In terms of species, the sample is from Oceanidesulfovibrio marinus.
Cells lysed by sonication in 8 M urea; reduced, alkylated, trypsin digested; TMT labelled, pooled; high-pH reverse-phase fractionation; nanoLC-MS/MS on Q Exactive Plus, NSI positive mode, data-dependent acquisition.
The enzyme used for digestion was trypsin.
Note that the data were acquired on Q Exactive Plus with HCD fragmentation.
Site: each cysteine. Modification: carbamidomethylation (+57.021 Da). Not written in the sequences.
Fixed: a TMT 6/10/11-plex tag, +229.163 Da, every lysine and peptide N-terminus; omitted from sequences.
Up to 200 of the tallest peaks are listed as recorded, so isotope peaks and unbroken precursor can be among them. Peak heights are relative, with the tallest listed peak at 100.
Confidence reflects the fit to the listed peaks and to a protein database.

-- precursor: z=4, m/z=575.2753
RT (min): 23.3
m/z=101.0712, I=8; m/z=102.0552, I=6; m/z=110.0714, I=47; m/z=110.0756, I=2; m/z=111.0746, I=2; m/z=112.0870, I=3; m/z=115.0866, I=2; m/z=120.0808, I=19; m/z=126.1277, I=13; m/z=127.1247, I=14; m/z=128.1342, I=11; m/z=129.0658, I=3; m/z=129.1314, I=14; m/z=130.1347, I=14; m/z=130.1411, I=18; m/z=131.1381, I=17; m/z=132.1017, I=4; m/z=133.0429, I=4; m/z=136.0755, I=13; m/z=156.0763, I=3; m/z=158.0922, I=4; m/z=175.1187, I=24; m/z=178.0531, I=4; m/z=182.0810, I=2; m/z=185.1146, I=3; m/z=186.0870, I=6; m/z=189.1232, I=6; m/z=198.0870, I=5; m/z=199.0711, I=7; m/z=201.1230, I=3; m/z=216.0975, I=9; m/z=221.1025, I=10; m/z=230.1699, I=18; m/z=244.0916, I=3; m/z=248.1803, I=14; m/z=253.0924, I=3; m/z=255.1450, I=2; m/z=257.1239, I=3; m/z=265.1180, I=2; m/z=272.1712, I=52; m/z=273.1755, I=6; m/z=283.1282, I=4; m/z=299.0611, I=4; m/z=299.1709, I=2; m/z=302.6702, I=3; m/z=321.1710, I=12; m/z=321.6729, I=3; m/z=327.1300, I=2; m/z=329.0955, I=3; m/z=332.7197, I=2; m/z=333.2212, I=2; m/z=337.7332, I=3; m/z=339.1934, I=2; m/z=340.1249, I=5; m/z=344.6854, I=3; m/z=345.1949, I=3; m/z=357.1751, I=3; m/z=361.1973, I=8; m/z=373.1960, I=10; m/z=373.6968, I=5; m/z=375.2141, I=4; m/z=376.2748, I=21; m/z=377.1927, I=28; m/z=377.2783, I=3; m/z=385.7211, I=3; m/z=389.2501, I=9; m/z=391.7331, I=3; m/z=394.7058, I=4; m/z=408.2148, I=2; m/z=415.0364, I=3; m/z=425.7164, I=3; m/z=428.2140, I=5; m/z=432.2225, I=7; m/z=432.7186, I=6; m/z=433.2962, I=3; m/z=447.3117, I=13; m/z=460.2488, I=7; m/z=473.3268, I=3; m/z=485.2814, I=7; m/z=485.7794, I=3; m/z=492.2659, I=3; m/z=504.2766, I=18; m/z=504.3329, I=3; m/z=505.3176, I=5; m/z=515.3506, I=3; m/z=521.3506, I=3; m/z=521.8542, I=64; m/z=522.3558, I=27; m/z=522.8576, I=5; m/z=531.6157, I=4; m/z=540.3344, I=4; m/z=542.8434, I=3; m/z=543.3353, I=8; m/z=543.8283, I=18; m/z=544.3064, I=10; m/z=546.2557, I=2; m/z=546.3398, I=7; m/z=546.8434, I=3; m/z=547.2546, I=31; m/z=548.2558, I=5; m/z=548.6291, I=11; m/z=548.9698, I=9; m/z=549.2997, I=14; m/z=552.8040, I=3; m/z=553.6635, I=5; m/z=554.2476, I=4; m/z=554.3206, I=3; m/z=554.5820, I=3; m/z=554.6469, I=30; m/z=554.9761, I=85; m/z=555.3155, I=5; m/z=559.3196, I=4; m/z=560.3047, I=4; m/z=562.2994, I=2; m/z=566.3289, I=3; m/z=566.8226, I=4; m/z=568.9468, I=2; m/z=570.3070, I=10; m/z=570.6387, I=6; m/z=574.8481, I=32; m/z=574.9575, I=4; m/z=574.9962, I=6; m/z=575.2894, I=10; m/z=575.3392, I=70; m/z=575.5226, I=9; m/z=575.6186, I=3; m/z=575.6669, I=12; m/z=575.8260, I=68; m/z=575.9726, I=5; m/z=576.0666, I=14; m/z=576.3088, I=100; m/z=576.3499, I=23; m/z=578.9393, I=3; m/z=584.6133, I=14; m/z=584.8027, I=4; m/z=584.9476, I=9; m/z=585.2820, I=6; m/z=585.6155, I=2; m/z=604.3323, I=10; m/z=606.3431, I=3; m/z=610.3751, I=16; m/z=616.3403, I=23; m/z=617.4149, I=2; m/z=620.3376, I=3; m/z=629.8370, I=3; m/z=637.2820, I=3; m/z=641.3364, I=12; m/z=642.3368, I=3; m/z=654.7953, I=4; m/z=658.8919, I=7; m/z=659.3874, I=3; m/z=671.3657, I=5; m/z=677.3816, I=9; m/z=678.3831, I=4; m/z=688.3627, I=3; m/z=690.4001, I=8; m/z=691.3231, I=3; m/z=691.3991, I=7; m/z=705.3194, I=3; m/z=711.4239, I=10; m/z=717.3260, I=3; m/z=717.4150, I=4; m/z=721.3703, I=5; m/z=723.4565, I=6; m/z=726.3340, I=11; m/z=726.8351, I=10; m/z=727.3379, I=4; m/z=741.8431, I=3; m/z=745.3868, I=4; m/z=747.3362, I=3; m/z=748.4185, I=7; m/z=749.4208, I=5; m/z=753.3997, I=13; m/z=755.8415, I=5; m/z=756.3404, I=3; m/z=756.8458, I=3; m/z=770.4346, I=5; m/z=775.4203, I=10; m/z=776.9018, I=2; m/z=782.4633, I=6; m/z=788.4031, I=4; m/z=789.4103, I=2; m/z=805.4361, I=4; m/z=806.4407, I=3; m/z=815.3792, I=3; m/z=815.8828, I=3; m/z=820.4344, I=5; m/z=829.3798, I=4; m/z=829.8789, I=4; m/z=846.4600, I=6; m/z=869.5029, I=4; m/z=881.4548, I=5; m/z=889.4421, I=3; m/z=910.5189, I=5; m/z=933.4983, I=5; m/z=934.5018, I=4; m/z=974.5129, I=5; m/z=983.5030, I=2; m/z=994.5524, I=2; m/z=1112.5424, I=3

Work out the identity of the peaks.
y1 +R at 175.1187, y3 +IT at 389.2501, y4 +D at 504.2766, y5 +H at 641.3364, y5^2 at 321.1710, y6 +F at 788.4031, y6^2 at 394.7058, y14^3 at 584.6133, b3 +SDD at 547.2546, b5^2 +FR at 425.7164, b9^2 at 654.7953, b10^2 +T at 705.3194, b11^2 +T at 755.8415, b12^2 +F at 829.3798, b14^3 +HD at 637.2820, y1-NH3 at 158.0922, b11-NH3^2 at 747.3362, Imm-H at 110.0714, Imm-R-NH3 at 112.0870, Imm-F at 120.0808, Imm-C(cam) at 133.0429, whole tag at 230.1699, tag reporter at 126.1277, tag reporter at 127.1247, tag reporter at 128.1342, tag reporter at 129.1314, tag reporter at 130.1347, tag reporter at 130.1411, tag reporter at 131.1381, Imm-H iso1 at 111.0746, y5^2 iso1 at 321.6729, b3 iso1 at 548.2558, y14^3 iso1 at 584.9476, y14^3 iso2 at 585.2820, y14^3 iso3 at 585.6155, y5 iso1 at 642.3368, b11^2 iso1 at 756.3404, b11^2 iso2 at 756.8458, y6 iso1 at 789.4103, b12^2 iso1 at 829.8789

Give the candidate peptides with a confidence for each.
SDDFRPSNCTTFHDITR
Confidence in the match: 0.99